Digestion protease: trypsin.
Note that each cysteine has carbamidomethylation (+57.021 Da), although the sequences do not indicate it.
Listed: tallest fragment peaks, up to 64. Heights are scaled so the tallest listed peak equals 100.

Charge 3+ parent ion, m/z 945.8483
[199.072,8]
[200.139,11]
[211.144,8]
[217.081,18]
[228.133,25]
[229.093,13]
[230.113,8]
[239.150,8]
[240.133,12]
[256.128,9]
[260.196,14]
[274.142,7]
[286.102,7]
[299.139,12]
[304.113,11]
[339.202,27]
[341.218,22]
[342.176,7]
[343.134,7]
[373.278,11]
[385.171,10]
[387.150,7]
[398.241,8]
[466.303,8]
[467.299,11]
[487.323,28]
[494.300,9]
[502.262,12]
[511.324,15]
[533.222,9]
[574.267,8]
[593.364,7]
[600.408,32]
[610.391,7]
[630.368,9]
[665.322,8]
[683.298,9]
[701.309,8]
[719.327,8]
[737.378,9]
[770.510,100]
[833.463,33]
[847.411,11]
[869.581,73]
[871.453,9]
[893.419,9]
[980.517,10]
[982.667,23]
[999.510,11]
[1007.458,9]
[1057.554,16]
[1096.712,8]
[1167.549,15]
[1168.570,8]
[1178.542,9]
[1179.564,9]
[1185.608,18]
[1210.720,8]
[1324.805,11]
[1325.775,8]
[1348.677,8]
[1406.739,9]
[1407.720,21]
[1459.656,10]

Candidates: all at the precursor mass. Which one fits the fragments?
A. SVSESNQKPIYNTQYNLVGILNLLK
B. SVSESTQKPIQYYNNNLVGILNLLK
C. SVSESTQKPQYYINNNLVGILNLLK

SVSESTQKPIQYYNNNLVGILNLLK (B). Matched b and y fragment ions: 9 for A, 15 for B and 12 for C.

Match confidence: 0.99
Labelled peaks:
int. SE-H2O 199.072
int. NL-CO 200.139
int. PI 211.144
int. SE 217.081
int. NL 228.133
int. NN 229.093
int. TQ 230.113
b3-H2O 256.128
y2 260.196
b3 274.142
int. SES-H2O 286.102
int. SES 304.113
int. PIQ 339.202
int. ILN 341.218
int. NNL 342.176
int. NNN 343.134
y3 373.278
b4-H2O 385.171
int. GILN 398.241
int. QKPI 467.299
y4 487.323
y5 600.408
b7-H2O 701.309
b7 719.327
y7 770.510
b8 847.411
y8 869.581
y9 982.667
b10 1057.554
y10 1096.712
b11-NH3 1168.570
b11 1185.608
y12 1324.805
b12 1348.677